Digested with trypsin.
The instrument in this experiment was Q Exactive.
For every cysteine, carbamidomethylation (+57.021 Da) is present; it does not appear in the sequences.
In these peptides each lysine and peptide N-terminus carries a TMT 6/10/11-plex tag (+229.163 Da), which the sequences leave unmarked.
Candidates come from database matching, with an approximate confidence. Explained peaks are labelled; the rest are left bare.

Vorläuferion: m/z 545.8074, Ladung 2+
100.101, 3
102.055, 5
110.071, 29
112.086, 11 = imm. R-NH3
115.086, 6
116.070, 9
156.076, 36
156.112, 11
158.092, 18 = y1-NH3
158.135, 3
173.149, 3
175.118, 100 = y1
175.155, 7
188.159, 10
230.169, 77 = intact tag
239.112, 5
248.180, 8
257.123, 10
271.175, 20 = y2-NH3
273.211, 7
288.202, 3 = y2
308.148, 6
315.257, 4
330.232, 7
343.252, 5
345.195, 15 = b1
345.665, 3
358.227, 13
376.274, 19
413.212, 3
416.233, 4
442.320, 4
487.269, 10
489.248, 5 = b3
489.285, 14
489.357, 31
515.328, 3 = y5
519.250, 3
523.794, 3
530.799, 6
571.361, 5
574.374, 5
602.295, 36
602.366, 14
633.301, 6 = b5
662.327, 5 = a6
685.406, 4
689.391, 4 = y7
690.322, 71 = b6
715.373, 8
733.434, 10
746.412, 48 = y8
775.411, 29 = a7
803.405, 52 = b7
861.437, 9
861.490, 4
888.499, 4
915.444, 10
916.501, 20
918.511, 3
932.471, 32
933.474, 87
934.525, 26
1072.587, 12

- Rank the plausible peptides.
  DGSSGGIIR (99%)

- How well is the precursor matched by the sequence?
  We calculate m/z 545.8063, so the error is +1.9 ppm.

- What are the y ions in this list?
  y1, y2, y5, y7 and y8.